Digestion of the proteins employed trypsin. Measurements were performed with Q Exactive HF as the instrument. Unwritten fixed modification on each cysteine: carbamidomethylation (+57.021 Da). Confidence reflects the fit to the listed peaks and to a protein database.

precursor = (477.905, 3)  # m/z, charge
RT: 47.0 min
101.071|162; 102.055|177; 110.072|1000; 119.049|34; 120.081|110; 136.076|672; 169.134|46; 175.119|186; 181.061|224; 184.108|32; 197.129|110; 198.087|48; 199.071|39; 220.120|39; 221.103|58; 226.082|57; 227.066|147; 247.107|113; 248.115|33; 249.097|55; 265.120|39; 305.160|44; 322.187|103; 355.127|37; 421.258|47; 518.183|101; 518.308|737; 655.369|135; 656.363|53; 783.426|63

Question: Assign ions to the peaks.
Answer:
ion	m/z
y1	175.119
y2	322.187
y3	421.258
y4	518.308
y5	655.369
y6	783.426
y2-NH3	305.160
b2-H2O	226.082
b2-NH3	227.066
b3-H2O	355.127
b4-H2O	518.183
a1	101.071
internal-PV-CO	169.134
internal-PV	197.129
immonium E	102.055
immonium H	110.072
immonium F	120.081
immonium Y	136.076

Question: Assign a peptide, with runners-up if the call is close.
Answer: QDEYLQHPVFR - 99%

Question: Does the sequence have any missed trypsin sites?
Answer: None.

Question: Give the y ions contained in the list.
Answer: y1, y2, y3, y4, y5 and y6.